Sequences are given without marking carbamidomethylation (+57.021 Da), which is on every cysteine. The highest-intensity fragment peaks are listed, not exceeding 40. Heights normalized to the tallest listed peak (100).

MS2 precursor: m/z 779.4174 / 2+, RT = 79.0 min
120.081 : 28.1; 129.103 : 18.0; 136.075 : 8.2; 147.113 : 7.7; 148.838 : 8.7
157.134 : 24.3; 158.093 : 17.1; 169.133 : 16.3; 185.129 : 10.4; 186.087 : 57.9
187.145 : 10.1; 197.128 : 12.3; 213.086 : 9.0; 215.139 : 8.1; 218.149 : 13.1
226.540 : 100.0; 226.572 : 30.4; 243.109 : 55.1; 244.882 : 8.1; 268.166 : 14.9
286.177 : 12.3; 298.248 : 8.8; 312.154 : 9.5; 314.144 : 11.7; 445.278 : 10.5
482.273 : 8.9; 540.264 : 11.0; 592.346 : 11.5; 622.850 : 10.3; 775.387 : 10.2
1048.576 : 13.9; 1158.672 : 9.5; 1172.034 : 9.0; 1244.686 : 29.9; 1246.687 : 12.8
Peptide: NAGAPVDIDIFVQAK
Posterior probability: 99%
Molecular formula: C70H112N18O22
Error: +0.3 ppm
Cleavages seen: 8 of 14
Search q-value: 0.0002
Source protein: FACT complex subunit (FOMPIDRAFT_1163429, S8FPE1)
Position in protein: 97-111
Precursor neutral mass: 1556.820 Da
Residues the ladder does not order: N1-A2, P5-V6, D7-I10, V12-Q13
Annotated peaks:
120.081 : 28.1 = F immonium; 129.103 : 18.0 = y1-H2O; 136.075 : 8.2 = n/a; 147.113 : 7.7 = y1; 148.838 : 8.7 = n/a
157.134 : 24.3 = n/a; 158.093 : 17.1 = a2; 169.133 : 16.3 = internal PV-CO; 185.129 : 10.4 = n/a; 186.087 : 57.9 = b2
187.145 : 10.1 = n/a; 197.128 : 12.3 = internal PV; 213.086 : 9.0 = n/a; 215.139 : 8.1 = n/a; 218.149 : 13.1 = y2
226.540 : 100.0 = n/a; 226.572 : 30.4 = n/a; 243.109 : 55.1 = b3; 244.882 : 8.1 = n/a; 268.166 : 14.9 = internal APV
286.177 : 12.3 = n/a; 298.248 : 8.8 = n/a; 312.154 : 9.5 = internal PVD; 314.144 : 11.7 = b4; 445.278 : 10.5 = y4
482.273 : 8.9 = n/a; 540.264 : 11.0 = internal PVDID; 592.346 : 11.5 = y5; 622.850 : 10.3 = y11++; 775.387 : 10.2 = n/a
1048.576 : 13.9 = y9; 1158.672 : 9.5 = n/a; 1172.034 : 9.0 = n/a; 1244.686 : 29.9 = y11; 1246.687 : 12.8 = n/a

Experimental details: Source organism: Fomitopsis pinicola. Enzyme used for proteolysis: trypsin. MS instrument: Orbitrap Exploris 480.